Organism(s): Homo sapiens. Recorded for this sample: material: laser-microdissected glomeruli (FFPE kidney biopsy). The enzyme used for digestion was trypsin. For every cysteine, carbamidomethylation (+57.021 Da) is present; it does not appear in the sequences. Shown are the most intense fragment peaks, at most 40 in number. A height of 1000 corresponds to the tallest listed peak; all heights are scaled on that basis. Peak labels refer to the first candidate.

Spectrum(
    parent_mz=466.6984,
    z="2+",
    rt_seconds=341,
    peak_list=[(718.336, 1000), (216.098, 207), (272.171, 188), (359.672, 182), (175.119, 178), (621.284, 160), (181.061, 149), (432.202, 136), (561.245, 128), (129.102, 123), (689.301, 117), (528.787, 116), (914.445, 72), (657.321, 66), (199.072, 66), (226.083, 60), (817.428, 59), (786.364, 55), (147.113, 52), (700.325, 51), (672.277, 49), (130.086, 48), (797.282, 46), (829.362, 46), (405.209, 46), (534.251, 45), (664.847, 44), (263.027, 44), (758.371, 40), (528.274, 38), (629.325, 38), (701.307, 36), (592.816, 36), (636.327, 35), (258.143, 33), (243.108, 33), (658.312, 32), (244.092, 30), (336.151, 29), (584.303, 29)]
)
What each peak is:
175.119  y1 +R
272.171  y2 +P
432.202  y3 +C
561.245  y4 +E
689.301  y5 +Q
244.092  b2 +EN
672.277  y5-NH3
336.151  y5-H2O++
226.083  b2-H2O
216.098  a2
Match: ENQECPR
Posterior probability: 0.99
Alternative assignments: none found
Modifications: only the fixed ones
Mass error: +0.5 ppm
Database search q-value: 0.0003
Protein: Nestin (NES, P48681)
Position in protein: 571-577
Protein's organism: Homo sapiens
Precursor neutral mass: 931.382 Da